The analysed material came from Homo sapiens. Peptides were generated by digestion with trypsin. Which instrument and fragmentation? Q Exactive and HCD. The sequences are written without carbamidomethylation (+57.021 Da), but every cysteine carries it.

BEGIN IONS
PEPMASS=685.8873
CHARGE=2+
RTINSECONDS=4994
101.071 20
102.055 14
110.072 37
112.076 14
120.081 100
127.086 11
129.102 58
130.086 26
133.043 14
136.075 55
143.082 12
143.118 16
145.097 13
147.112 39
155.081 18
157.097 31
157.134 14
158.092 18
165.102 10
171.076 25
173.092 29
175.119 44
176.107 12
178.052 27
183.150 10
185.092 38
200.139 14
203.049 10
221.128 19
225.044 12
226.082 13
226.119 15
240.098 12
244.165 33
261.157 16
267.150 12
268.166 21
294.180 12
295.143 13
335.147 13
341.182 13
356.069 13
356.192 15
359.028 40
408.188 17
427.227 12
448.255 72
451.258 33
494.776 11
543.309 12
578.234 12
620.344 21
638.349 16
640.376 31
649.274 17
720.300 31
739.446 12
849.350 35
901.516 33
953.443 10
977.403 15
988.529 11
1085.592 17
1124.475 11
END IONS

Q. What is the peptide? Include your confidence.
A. ATLPSPDKLPGFK
Reliability: secure

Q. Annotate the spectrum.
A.
120.081 → imm(F)
129.102 → y1-H2O
130.086 → y1-NH3
145.097 → a2
147.112 → y1
155.081 → b2-H2O
173.092 → b2
268.166 → b3-H2O
294.180 → y2
341.182 → int PDK
448.255 → y4
451.258 → y8²⁺
494.776 → y9²⁺
543.309 → y10²⁺
638.349 → int PSPDKL
901.516 → y8
988.529 → y9
1085.592 → y10
Probably co-isolated: FTFQEAANECR [z=2] - y1 175.119, y2 335.147, y4 578.234, y5 649.274, y7 849.350, y8 977.403, y9 1124.475